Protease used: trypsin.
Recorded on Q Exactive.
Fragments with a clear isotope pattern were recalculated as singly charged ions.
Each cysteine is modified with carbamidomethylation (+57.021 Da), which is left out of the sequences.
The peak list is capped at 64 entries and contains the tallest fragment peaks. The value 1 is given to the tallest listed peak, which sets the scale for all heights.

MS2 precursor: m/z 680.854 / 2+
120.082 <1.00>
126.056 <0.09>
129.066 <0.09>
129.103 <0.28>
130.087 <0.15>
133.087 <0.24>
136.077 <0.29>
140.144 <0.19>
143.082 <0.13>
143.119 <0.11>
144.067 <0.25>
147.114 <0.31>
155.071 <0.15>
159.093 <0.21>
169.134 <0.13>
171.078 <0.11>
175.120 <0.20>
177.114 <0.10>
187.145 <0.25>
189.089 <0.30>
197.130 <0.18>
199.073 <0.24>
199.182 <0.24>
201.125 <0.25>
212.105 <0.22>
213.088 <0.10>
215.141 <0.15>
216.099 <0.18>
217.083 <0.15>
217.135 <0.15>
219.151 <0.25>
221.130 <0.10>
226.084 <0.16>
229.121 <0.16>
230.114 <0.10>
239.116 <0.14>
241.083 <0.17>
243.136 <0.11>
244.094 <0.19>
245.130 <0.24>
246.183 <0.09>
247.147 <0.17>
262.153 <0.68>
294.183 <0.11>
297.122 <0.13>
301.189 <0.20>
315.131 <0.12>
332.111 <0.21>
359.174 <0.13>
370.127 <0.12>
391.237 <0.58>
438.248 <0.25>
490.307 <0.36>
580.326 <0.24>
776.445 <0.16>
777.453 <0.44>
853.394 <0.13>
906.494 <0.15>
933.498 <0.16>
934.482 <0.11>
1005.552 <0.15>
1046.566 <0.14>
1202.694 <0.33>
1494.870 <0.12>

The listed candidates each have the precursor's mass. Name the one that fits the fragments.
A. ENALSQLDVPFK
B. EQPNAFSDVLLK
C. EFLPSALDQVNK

The answer is A. For the b and y ions, the match counts are 7 for A, 1 for B and 1 for C.

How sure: 0.90
Interpreted peaks: [(120.08, "imm. F"), (129.10, "y1-18"), (130.09, "y1-17"), (147.11, "y1"), (216.10, "a2"), (226.08, "b2-18"), (244.09, "b2"), (294.18, "y2"), (297.12, "b3-18"), (315.13, "b3"), (391.24, "y3"), (490.31, "y4"), (933.50, "y8")]